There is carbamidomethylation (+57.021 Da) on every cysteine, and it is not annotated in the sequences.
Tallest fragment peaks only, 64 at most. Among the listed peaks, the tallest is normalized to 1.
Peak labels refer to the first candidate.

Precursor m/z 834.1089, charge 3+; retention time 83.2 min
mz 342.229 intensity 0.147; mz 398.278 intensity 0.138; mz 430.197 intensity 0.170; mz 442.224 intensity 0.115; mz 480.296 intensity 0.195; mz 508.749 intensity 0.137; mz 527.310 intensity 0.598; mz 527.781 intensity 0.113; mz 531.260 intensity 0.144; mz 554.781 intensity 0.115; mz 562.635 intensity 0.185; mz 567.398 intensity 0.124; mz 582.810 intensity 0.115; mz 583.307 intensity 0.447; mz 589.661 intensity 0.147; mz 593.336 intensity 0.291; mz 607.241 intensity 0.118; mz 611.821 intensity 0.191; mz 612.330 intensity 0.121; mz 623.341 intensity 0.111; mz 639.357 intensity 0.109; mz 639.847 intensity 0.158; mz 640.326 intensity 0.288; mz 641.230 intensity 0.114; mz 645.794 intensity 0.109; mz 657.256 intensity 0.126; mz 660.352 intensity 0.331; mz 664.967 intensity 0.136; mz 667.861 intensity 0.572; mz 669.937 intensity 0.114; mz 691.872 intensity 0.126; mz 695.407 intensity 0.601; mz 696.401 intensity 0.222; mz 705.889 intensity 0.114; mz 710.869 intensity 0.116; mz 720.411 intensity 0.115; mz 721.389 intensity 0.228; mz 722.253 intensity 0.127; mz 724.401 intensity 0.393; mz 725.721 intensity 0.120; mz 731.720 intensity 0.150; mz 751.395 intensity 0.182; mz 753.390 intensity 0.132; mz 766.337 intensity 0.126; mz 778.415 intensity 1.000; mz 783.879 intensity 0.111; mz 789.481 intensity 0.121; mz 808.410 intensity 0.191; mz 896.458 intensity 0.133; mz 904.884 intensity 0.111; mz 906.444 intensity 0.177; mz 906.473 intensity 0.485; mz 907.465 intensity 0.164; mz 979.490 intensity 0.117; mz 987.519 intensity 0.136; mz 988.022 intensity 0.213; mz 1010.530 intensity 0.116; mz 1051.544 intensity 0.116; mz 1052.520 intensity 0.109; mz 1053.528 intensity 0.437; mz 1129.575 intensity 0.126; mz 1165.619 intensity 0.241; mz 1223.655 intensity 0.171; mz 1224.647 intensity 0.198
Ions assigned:
* 398.278 = b3
* 527.310 = b4
* 582.810 = b11++
* 583.307 = PDSGLL internal
* 593.336 = y5
* 612.330 = y11++
* 639.357 = b12++
* 660.352 = y12-NH3++
* 667.861 = b13++
* 695.407 = b6
* 721.389 = y6
* 724.401 = b14++
* 778.415 = y7
* 906.473 = y8
* 907.465 = b8
* 987.519 = y19++
* 988.022 = y19++ iso1
* 1051.544 = b10
* 1053.528 = y9
* 1223.655 = y11
What it could be:
  LIK[Carbamyl]EPAPDSGLLGLFQGQNPLLH: 65%
  [Carbamyl]-LIKEPAPDSGLLGLFQGQNPLLH: 20%
Same sequence; the site is what is uncertain.
Neutral mass: 2499.305 Da

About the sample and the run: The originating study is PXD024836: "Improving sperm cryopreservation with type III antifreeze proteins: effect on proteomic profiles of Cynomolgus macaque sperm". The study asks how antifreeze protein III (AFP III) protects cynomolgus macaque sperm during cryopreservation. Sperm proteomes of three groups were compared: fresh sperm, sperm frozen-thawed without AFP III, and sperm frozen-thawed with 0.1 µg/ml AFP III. Experimental condition: organism: Macaca fascicularis; material: sperm. Proteolysis was carried out with trypsin. Measured on timsTOF Pro.